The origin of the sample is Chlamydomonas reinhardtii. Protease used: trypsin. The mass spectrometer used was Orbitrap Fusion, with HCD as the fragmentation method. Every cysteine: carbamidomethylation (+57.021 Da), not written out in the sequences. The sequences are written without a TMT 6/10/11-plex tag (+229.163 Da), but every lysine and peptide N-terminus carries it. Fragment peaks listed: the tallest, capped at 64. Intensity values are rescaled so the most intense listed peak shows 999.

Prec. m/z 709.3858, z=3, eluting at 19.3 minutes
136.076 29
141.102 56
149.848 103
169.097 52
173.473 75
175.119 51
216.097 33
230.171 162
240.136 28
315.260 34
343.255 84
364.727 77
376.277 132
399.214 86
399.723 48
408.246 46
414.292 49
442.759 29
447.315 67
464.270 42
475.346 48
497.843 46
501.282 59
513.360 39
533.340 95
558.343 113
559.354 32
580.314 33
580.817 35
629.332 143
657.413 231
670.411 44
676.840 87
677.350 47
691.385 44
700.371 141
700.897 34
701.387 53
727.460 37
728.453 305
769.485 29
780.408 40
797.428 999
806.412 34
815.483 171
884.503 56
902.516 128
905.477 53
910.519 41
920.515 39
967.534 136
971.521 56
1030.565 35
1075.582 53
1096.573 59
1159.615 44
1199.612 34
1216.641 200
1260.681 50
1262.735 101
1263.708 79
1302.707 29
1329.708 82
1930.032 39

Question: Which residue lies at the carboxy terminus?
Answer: Arginine (R).

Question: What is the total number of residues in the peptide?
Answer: Residues: 20.

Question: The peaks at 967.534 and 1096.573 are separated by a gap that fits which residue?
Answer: The gap equals 129.039 and corresponds to glutamate (E), which has a residue mass of 129.043.

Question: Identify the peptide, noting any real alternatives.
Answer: LSQVASSQEGLPAAGPASAR (99%)

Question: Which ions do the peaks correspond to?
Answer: {"y1": 175.12, "y5": 501.28, "y7": 629.33, "y8": 700.37, "y9": 797.43, "y9^2": 399.21, "y10": 910.52, "y11": 967.53, "y12": 1096.57, "b1": 343.26, "b3": 558.34, "b4": 657.41, "b5": 728.45, "b6": 815.48, "b7": 902.52, "b8": 1030.57, "b9": 1159.62, "b10": 1216.64, "b11": 1329.71, "y9-NH3": 780.41, "b7-H2O": 884.50, "b10-NH3": 1199.61, "a1": 315.26, "int(PA-CO)": 141.10, "int(PA)": 169.10, "int(SQ)": 216.10, "int(PAA)": 240.14, "whole tag": 230.17}

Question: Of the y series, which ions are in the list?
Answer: y1, y5, y7, y8, y9, y10, y11 and y12.

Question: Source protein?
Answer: Iar1 InvA related Kinesin (iar1, Q7X931), residues 526 to 545; number of other genes with the same peptide: 1.

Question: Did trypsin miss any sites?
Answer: It has none.